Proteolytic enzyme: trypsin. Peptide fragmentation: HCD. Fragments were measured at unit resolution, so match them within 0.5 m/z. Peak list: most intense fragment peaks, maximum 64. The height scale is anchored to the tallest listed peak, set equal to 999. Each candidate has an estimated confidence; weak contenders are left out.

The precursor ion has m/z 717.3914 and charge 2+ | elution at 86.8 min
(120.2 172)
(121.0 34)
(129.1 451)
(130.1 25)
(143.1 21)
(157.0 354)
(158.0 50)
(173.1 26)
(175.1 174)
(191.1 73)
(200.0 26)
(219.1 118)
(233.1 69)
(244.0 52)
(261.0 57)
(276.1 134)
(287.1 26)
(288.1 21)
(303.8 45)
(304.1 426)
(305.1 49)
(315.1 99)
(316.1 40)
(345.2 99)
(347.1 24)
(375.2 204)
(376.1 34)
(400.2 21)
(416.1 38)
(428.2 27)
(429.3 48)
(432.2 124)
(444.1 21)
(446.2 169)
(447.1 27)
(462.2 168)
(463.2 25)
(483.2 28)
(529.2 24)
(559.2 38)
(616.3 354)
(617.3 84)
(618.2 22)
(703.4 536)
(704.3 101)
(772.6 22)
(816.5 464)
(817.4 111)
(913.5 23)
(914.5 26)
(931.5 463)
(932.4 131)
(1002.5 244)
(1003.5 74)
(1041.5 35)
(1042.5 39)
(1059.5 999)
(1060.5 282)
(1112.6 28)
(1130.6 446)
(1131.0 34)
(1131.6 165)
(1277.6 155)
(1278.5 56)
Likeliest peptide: [+43.0058]-IFAGADLSGITGIR
Conf.: 0.90
Next best: nothing close
Elemental formula: C63H104N18O20; Calculated monoisotopic mass: 1432.7674 Da; Bonds covered: 12 of 13; Precursor neutral mass: 1432.768 Da; Stretches of unproven order: G12-I13
Explained peaks:
120.2 immonium F
129.1 a1
157.0 b1
175.1 y1
276.1 a2
287.1 b2-NH3
304.1 b2
345.2 y3
375.2 b3
376.1 b3 isotope
428.2 y4-H2O
432.2 b4
446.2 y4
447.1 y4 isotope
559.2 y5
616.3 y6
617.3 y6 isotope
618.2 b6
703.4 y7
704.3 y7 isotope
816.5 y8
817.4 y8 isotope
913.5 y9-H2O
914.5 y9-NH3
931.5 y9
932.4 y9 isotope
1002.5 y10
1003.5 y10 isotope
1041.5 y11-H2O
1042.5 y11-NH3
1059.5 y11
1060.5 y11 isotope
1112.6 y12-H2O
1130.6 y12
1277.6 y13
1278.5 y13 isotope